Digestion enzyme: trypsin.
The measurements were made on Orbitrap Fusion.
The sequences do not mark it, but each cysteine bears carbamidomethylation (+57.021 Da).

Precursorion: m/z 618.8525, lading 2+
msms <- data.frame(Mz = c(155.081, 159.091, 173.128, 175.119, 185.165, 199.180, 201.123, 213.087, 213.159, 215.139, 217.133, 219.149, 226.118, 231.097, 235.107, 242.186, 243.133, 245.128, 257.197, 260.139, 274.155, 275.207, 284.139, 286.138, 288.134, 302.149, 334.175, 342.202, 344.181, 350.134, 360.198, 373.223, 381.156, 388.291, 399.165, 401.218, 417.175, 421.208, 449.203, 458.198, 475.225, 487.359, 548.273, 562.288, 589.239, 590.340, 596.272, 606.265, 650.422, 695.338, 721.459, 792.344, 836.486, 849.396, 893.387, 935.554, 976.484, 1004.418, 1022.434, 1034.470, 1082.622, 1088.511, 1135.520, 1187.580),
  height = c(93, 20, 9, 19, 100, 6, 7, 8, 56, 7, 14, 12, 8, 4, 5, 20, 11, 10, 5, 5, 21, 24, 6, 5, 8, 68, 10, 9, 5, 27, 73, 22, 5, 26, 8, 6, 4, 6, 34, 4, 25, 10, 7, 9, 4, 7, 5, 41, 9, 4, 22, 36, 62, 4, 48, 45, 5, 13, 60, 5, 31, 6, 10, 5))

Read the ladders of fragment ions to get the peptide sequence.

Since the precursor at m/z 618.8525 has charge 2+, its neutral mass is 1235.690 Da.

y ladder from the C-terminus, baseline water + proton = 19.018:
y2 275.207: +256.189 = tentatively K + K
y3 388.291: +113.084 = L/I
y4 487.359: +99.068 = V
y5 650.422: +163.063 = Y
y6 721.459: +71.037 = A
y7 836.486: +115.027 = D
y8 935.554: +99.068 = V
y9 1082.622: +147.068 = F
From the final y ion to the whole peptide (MH+): 154.08 = possibly G + P

From a start of one proton (1.007), the b ions read from the N-terminal end:
b2 155.081: +154.074 = possibly G + P
b3 302.149: +147.068 = F
b4 401.218: +99.069 = V

Putting the steps together: [154.074 Da]FVDAYVL[256.189 Da]. This is not a full sequence. Leu and Ile weigh the same, so both are written L.

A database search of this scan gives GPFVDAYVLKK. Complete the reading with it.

154.074 = GP (calculated 154.074)
256.189 = KK (calculated 256.190)
Its calculated mass is 1235.691 Da, and the precursor gives 1235.690.

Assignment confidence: 0.99
Labelled peaks:
155.081 b2
257.197 y2-H2O
274.155 a3
275.207 y2
284.139 b3-H2O
286.138 int VDA
302.149 b3
334.175 int AYV
350.134 int DAY
373.223 a4
388.291 y3
401.218 b4
449.203 int VDAY
487.359 y4
590.340 y10++
650.422 y5
721.459 y6
836.486 y7
935.554 y8
1082.622 y9
Looks chimeric with: VLETWMDGQR (2+), giving y1 175.119, b2 213.159, b3 342.202, y3 360.198, y4 475.225, y5 606.265, y6 792.344, y7 893.387, y8 1022.434, y9 1135.520